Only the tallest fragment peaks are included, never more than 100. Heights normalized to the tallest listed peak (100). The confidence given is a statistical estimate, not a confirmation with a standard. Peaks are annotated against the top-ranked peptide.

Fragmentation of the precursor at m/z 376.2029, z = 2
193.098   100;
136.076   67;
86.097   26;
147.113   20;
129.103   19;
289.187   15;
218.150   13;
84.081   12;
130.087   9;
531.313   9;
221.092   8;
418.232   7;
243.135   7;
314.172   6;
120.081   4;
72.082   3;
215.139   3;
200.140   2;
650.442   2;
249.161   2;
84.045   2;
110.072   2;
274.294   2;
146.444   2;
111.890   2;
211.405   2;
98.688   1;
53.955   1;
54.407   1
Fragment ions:
  147.113 y1 +K
  218.150 y2 +A
  289.187 y3 +A
  418.232 y4 +E
  531.313 y5 +L
  221.092 b2 +GY
  129.103 y1-18
  130.087 y1-17
  200.140 y2-18
  193.098 a2
  215.139 LE-28 internal
  243.135 LE internal
  314.172 LEA internal
  84.045 immonium E-18
  84.081 immonium K-17
  86.097 immonium L/I
  136.076 immonium Y
Suggested sequence: GYLEAAK
Match probability: 0.99
Competing matches: -
Mods: none; Bonds covered: 5 of 6; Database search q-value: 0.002

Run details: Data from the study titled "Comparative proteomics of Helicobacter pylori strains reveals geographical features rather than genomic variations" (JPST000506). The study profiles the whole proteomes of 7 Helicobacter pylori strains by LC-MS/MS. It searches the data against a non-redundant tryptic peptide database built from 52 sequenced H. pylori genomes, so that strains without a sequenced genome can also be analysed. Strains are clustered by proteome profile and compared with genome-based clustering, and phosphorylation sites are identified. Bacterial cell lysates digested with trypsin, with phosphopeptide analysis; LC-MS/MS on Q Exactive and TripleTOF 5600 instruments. Sample conditions: organism: Helicobacter pylori. Enzyme: trypsin.